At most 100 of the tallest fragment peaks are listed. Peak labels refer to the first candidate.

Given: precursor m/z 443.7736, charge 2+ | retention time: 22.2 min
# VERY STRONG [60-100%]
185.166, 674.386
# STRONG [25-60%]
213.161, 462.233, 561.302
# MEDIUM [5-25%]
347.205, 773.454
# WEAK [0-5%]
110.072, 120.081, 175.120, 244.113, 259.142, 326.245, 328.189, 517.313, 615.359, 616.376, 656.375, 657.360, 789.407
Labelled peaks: 175.120 = y1, 347.205 = y3, 462.233 = y4, 561.302 = y5, 674.386 = y6, 773.454 = y7, 213.161 = b2, 326.245 = b3, 259.142 = y2-17, 656.375 = y6-18, 657.360 = y6-17, 185.166 = a2, 328.189 = int. LVD
Suggested sequence: LVLVDATR
Conf.: 99%
Not ruled out: -
Modifications: none
Elemental formula: C39H71N11O12
Calculated mass: 885.5284 Da
Mass error: +4.8 ppm
Bonds covered: 6 of 7
Neutral mass: 885.533 Da

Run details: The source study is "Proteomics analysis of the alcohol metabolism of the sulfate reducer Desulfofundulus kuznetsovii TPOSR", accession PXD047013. Derived from Desulfofundulus sp. TPOSR. enzyme=trypsin. Fragmentation was carried out by HCD, with Orbitrap Exploris 480 as the instrument.